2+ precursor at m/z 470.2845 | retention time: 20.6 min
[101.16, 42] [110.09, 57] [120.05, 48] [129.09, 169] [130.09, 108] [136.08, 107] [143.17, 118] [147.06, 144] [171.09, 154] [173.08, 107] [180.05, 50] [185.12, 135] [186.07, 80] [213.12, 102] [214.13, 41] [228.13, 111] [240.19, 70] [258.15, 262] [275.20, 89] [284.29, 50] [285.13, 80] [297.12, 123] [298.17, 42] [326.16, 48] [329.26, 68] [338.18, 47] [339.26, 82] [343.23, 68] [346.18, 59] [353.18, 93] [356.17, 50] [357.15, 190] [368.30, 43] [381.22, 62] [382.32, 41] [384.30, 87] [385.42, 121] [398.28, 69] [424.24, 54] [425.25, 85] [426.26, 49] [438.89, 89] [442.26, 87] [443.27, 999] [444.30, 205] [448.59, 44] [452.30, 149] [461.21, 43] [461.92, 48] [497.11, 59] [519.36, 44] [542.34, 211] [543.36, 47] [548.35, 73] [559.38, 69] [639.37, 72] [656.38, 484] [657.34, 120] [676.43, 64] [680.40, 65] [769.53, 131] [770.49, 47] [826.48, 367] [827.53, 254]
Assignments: 129.09: y_1-H2O, 143.17: a_2, 147.06: y_1, 171.09: b_2, 258.15: y_2-NH3, 275.20: y_2, 284.29: b_3, 346.18: y_3, 381.22: b_4-NH3, 385.42: y_7^2, 398.28: b_4, 425.25: y_4-H2O, 443.27: y_4, 444.30: y_4 isotope, 542.34: y_5, 543.36: y_5 isotope, 639.37: y_6-NH3, 656.38: y_6, 657.34: y_6 isotope, 769.53: y_7, 770.49: y_7 isotope, 826.48: y_8
Suggested sequence: LGINVPAQK, very high
Modified residues: none
Theoretical neutral mass: 938.5549 Da
Error: -0.5 ppm
Share of listed intensity explained: 55%
Protein match: Methionine synthase B12-binding module cap domain protein (Ccel_3199, B8I0G3)
Taxon: Ruminiclostridium cellulolyticum
Order not fixed by the main ion series: none

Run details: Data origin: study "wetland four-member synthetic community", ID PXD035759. Recorded for this sample: organism: Ruminiclostridium cellulolyticum + Desulfovibrio vulgaris + Methanospirillum hungatei + Methanosaeta concilii; strain: H10 + Hildenborough + JF-1 + GP6; material: cells (quad-culture cell pellet); medium: modified VM medium with 10 g/L cellulose. The enzyme used for digestion was trypsin. Instrument: LTQ Orbitrap Elite (fragmentation by HCD). Fragment masses are of low resolution, good to about 0.5 m/z.